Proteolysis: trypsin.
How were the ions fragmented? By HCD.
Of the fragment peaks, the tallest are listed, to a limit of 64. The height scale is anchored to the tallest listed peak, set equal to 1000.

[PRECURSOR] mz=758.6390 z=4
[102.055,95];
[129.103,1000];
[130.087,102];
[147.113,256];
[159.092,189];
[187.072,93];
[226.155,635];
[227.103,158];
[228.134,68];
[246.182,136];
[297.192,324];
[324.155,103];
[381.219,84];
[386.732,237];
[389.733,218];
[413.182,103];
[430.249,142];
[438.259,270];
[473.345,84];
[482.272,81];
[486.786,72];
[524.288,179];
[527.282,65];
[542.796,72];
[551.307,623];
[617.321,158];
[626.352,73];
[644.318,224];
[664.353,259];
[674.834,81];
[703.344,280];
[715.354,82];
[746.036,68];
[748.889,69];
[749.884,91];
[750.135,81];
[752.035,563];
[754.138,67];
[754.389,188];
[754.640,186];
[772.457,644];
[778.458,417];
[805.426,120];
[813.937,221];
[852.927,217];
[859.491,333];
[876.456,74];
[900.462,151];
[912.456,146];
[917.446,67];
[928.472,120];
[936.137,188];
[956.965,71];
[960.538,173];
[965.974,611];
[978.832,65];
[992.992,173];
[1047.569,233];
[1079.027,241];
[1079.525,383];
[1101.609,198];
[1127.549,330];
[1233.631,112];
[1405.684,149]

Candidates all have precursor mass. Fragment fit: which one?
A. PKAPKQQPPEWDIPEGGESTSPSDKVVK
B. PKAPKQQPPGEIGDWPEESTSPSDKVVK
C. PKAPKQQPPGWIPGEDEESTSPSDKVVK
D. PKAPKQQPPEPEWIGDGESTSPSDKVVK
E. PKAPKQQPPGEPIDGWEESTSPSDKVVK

D, PKAPKQQPPEPEWIGDGESTSPSDKVVK.

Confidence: high, 99%
Peak annotations: 102.06 immonium E, 129.10 y1-H2O, 130.09 y1-NH3, 147.11 y1, 159.09 immonium W, 187.07 int. GE, 226.16 b2, 227.10 int. PE, 246.18 y2, 297.19 b3, 324.16 int. PPE, 381.22 b7-NH3^2, 386.73 y7^2, 389.73 b7^2, 413.18 int. PEW, 430.25 y8^2, 438.26 b8^2, 473.35 y4, 482.27 int. PKQQ, 486.79 b9^2, 524.29 y10^2, 527.28 int. PSDKV, 542.80 b10-NH3^2, 551.31 b10^2, 617.32 y12^2, 626.35 int. PSDKVV, 644.32 y18^3, 664.35 b12^2, 674.83 y13^2, 703.34 y14^2, 748.89 b13-NH3^2, 752.04 y21^3, 754.14 p-H2O^4, 754.39 p-NH3^4, 754.64 p-NH3^4+i, 772.46 y7, 778.46 b7, 805.43 b14-NH3^2, 813.94 b14^2, 852.93 y16^2, 859.49 y8, 912.46 y25^3, 917.45 y17^2, 928.47 b17^2, 936.14 y26^3, 956.97 y18-H2O^2, 960.54 y9, 965.97 y18^2, 978.83 y27^3, 992.99 b18^2, 1047.57 y10, 1079.03 y20^2, 1079.53 y20^2+i, 1101.61 b10, 1127.55 y21^2, 1233.63 y12, 1405.68 y14